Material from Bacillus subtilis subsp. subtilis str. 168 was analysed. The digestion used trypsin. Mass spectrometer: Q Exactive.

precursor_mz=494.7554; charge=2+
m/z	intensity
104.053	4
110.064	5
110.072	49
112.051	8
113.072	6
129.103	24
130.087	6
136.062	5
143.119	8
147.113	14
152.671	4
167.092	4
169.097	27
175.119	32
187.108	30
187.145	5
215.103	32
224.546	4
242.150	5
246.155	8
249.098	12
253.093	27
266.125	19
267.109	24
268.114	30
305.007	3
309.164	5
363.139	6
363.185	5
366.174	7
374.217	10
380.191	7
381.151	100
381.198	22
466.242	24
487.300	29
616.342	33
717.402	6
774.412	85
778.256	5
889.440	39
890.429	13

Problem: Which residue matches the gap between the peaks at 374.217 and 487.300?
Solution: The gap amounts to 113.083; the matching residue is leucine or isoleucine (L/I) at residue mass 113.084.

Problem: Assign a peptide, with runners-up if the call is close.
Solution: VDGTEIQAR
ID confidence: 99%

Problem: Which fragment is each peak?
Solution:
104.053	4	n/a
110.064	5	n/a
110.072	49	n/a
112.051	8	n/a
113.072	6	n/a
129.103	24	n/a
130.087	6	n/a
136.062	5	n/a
143.119	8	n/a
147.113	14	n/a
152.671	4	n/a
167.092	4	n/a
169.097	27	n/a
175.119	32	y1
187.108	30	a2
187.145	5	n/a
215.103	32	b2
224.546	4	n/a
242.150	5	n/a
246.155	8	y2
249.098	12	n/a
253.093	27	n/a
266.125	19	n/a
267.109	24	n/a
268.114	30	n/a
305.007	3	n/a
309.164	5	n/a
363.139	6	n/a
363.185	5	n/a
366.174	7	n/a
374.217	10	y3
380.191	7	n/a
381.151	100	n/a
381.198	22	n/a
466.242	24	n/a
487.300	29	y4
616.342	33	y5
717.402	6	n/a
774.412	85	y7
778.256	5	n/a
889.440	39	y8
890.429	13	n/a